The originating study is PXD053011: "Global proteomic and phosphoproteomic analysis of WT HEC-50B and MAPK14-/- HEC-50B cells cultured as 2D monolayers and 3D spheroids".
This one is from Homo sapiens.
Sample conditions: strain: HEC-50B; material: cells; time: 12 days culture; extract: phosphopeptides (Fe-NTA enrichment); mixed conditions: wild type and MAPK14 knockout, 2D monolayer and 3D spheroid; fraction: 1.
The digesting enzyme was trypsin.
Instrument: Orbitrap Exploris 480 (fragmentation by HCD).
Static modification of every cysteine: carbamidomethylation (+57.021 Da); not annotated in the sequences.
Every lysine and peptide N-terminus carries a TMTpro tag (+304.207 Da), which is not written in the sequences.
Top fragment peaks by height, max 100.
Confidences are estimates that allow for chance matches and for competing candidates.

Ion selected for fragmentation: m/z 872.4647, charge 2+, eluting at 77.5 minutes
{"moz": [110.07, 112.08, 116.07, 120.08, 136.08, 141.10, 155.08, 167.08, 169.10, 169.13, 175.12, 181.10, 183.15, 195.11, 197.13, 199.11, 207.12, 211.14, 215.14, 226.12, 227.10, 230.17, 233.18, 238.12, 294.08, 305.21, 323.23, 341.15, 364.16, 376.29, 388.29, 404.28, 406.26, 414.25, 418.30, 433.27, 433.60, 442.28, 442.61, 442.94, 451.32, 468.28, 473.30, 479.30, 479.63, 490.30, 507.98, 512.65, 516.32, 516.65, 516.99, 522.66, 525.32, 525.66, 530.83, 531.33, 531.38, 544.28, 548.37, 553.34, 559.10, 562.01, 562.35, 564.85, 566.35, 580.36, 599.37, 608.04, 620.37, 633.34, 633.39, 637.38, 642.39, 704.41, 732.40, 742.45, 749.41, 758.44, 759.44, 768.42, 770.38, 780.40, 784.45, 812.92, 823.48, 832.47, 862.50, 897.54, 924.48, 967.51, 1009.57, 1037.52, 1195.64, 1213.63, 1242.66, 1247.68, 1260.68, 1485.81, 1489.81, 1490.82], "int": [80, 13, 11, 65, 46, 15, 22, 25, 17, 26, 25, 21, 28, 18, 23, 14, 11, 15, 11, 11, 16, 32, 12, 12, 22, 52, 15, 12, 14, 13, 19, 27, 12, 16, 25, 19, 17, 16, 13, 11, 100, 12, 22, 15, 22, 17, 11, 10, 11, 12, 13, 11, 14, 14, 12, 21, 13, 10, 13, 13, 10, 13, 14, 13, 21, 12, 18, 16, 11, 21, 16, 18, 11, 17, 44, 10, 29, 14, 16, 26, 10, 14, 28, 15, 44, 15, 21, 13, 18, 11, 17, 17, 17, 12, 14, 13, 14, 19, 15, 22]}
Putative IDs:
1) VS(ph)FELFADK (confidence 99%)
Mods: phosphorylation on S2; Elemental formula: C66[13C]14H125N12[15N]4O24P; Theoretical neutral mass: 1742.9141 Da; Bonds covered: 6 of 8; Protein match: Peptidyl-prolyl cis-trans isomerase A (PPIA, P62937); Species: Homo sapiens; Neutral mass: 1742.915 Da; Order taken from the database: S2-E4
Fragment annotation: 120.08: immonium F; 305.21: intact tag; 376.29: a1; 404.28: b1; 451.32: y1; 473.30: b2-H3PO4; 566.35: y2; 620.37: b3-H3PO4; 637.38: y3; 749.41: b4-H3PO4; 784.45: y4; 823.48: parent-H3PO4++; 862.50: b5-H3PO4; 897.54: y5; 1009.57: b6-H3PO4; 1195.64: b8-H3PO4; 1242.66: y8-H3PO4